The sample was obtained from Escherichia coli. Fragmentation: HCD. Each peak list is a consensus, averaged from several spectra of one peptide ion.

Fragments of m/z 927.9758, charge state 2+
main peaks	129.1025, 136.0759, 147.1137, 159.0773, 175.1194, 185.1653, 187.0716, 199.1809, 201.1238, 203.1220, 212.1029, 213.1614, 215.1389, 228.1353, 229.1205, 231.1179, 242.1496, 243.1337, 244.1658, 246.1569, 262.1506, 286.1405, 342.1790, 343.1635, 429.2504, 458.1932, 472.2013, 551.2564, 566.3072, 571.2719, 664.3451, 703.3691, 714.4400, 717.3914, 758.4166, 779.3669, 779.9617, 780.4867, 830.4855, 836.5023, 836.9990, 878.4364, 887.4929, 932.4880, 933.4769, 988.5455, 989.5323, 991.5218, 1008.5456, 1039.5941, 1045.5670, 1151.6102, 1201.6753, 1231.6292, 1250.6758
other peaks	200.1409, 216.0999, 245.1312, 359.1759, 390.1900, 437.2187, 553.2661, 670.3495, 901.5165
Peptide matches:
1. S[+15.9949]TAESIVYSALETLAQR (prob. 90%)
Chemical formula: C79H131N21O30
Theoretical neutral mass: 1853.9371 Da
Species: Escherichia coli
Annotation:
- y1, 175.1194
- y6, 717.3914
- y8, 901.5165
- y9, 988.5455
- y10, 1151.6102
- y11, 1250.6758
- b2-H2O, 187.0716
- immonium Y, 136.0759
- y9 M+1, 989.5323